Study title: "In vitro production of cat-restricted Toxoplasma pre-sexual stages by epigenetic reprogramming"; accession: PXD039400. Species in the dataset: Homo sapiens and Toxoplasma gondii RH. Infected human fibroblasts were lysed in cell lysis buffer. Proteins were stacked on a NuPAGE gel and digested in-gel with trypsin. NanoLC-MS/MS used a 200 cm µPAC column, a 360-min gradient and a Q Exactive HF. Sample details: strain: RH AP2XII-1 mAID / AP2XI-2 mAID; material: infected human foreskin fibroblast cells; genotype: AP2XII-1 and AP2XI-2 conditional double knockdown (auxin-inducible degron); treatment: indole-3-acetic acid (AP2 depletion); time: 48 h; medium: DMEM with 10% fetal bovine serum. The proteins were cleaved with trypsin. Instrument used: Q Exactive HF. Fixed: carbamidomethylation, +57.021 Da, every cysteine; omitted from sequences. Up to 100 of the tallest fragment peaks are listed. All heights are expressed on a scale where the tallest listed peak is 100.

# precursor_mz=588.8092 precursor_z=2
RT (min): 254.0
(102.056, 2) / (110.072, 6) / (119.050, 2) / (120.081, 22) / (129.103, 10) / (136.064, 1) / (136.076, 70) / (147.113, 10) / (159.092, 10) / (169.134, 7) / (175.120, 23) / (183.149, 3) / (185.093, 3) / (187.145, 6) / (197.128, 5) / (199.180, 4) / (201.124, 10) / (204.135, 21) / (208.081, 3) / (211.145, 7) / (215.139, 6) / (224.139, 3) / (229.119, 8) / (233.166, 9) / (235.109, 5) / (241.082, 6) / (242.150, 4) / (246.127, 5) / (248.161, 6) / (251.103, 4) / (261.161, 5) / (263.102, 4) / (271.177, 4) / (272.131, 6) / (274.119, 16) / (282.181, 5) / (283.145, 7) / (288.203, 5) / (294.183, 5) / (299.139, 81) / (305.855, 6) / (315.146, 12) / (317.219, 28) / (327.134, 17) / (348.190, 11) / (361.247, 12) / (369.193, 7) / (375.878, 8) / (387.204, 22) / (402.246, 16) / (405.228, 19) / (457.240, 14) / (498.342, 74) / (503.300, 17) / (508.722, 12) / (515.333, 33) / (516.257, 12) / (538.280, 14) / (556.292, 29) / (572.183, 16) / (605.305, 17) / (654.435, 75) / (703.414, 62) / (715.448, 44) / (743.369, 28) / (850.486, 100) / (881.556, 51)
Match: YYFLSWLGK
Confidence: 0.99
Error: +2.0 ppm; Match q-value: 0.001; Species: Toxoplasma gondii; Observed mass: 1175.604 Da
Peak identities: [(120.081, "immonium F"), (129.103, "y1-18"), (136.076, "immonium Y"), (147.113, "y1"), (159.092, "immonium W"), (204.135, "y2"), (299.139, "a2"), (317.219, "y3"), (327.134, "b2"), (348.190, "FLS internal"), (369.193, "LSW-18 internal"), (387.204, "LSW internal"), (503.300, "y4"), (703.414, "y6"), (850.486, "y7")]